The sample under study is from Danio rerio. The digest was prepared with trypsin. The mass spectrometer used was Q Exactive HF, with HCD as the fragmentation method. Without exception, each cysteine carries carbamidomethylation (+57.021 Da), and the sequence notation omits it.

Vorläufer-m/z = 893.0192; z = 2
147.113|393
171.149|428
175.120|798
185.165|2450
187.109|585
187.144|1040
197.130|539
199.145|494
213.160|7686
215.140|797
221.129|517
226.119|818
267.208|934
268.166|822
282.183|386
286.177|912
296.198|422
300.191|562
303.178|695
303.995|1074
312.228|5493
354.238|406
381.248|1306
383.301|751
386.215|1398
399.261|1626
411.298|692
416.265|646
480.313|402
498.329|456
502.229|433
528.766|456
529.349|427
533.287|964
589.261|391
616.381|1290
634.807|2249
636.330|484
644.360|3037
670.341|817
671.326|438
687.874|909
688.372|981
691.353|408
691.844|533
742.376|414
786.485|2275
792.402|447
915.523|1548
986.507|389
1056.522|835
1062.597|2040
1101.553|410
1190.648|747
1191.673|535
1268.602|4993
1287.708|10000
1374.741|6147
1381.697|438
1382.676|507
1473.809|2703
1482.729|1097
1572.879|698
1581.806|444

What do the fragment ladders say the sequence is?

A precursor at m/z 893.0192 with charge 2+ means a neutral mass of 1784.024 Da.

y ladder (C-terminus first), start = water + proton (19.018):
y1 175.120: +156.102 = R
y2 303.178: +128.058 = Q
y3 416.265: +113.087 = L/I
y4 529.349: +113.084 = L/I
y5 616.381: +87.032 = S
y7 786.485: +170.104 = tentatively A + V, or G + L/I, order unknown
y8 915.523: +129.038 = E
y9 1062.597: +147.074 = F
y10 1190.648: +128.051 = Q
y11 1287.708: +97.060 = P
y12 1374.741: +87.033 = S
y13 1473.809: +99.068 = V
y14 1572.879: +99.070 = V
From the end of the y ladder to the whole peptide (MH+): 212.15 = tentatively L/I + V, order unknown

Reading the b ions from the N-terminus, with a proton (1.007) as the start:
b2 213.160: +212.153 = tentatively L/I + V, order unknown
b3 312.228: +99.068 = V
b4 411.298: +99.070 = V
b5 498.329: +87.031 = S

The steps fix [212.153]VVSPQFE[170.104]SLLQR, where a mass stands for residues that they leave open. Any L could be I.

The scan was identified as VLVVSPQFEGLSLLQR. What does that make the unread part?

VL weighs 212.152, for the gap of 212.153.
GL weighs 170.106, for the gap of 170.104.
Whole peptide: calculated 1784.020 Da, measured 1784.024.

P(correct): 99%
Marked peaks: y11 (1287.708), b2 (213.160), y12 (1374.741), b3 (312.228), y11^2 (644.360), y13 (1473.809), a2 (185.165), y7 (786.485), y9 (1062.597), int(LVVS) (399.261), y8 (915.523), y5 (616.381), y12^2 iso1 (688.372), int(VVS) (286.177), y12^2 (687.874), int(VVS-18) (268.166), int(PQ) (226.119), y1 (175.120), a4 (383.301), y10 (1190.648), y14 (1572.879), y2 (303.178), b4 (411.298), y3 (416.265), int(VS) (187.109), int(VV) (199.145), b5 (498.329), int(PQFE) (502.229), int(VV-28) (171.149), y4 (529.349)